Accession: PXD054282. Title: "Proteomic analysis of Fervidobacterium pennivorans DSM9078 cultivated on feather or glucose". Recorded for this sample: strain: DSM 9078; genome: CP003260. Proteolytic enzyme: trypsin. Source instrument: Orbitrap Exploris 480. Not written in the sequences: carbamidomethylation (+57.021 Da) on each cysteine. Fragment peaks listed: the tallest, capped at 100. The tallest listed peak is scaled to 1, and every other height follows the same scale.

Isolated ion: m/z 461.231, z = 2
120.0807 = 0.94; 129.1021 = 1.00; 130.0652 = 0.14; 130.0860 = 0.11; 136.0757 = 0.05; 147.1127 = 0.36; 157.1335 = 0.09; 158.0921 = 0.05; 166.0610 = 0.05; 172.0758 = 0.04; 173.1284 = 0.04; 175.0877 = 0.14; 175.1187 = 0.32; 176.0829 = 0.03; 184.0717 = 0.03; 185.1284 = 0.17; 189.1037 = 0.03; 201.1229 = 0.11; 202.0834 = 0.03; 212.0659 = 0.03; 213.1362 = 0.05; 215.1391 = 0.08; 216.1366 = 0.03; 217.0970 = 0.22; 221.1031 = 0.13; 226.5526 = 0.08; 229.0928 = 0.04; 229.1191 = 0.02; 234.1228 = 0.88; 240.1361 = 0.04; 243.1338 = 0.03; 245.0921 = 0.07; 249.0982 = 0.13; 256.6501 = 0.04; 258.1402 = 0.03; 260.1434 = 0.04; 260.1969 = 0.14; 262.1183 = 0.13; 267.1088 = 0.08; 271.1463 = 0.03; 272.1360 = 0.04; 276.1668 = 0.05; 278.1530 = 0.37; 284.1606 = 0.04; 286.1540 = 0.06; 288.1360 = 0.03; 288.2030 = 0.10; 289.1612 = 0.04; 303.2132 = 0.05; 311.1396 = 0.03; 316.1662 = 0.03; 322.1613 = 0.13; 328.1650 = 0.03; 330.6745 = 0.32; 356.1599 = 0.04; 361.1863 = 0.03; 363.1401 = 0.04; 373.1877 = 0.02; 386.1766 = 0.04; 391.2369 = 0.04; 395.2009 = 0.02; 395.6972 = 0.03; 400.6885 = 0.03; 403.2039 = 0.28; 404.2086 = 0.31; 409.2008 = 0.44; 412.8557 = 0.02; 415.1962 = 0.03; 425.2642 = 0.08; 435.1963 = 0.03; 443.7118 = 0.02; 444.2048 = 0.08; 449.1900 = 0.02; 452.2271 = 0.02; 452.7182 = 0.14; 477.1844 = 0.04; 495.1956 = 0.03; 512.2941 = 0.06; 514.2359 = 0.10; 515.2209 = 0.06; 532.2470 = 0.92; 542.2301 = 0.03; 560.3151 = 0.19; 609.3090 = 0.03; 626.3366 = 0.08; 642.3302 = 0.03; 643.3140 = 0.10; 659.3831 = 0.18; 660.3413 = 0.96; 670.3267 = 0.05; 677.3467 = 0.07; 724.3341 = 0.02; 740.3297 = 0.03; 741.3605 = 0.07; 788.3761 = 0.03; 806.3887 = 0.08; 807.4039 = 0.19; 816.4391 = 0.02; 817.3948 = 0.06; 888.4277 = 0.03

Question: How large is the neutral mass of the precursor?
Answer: 920.447 Da [(m/z − 1.00728) × 2].

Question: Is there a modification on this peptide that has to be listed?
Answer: No, nothing to report.

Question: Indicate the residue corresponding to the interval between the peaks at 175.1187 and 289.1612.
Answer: With a residue mass of 114.0429, asparagine (N) matches the gap of 114.0425.

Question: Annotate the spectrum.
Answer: Imm-F 120.0807; y1-NH3 158.0921; y1 175.1187; internal-NN 229.0928; a2 234.1228; b2-NH3 245.0921; b2 262.1183; y2-NH3 272.1360; y2 289.1612; y5-NH3 2+ 322.1613; y5 2+ 330.6745; b3-NH3 373.1877; y3-NH3 386.1766; y6-H2O 2+ 395.2009; y6-NH3 2+ 395.6972; y3 403.2039; y6 2+ 404.2086; parent-H2O 2+ 452.2271; parent-NH3 2+ 452.7182; y4-H2O 514.2359; y4-NH3 515.2209; y4 532.2470; y5-H2O 642.3302; y5-NH3 643.3140; y5 660.3413; y6 807.4039

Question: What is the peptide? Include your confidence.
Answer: NFKENNR, high

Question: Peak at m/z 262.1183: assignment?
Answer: The peak at m/z 262.1183 comes from b2, that is, the first 2 residues (NF), charge 1+.

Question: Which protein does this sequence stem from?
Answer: Enoyl-(Acyl-carrier-protein) reductase II (Ferpe_0889, H9UBV8), residues 2 to 8.

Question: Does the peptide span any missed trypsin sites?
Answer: Yes: after K3 (1 in all).

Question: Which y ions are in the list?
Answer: y1, y2, y3, y4, y5 and y6.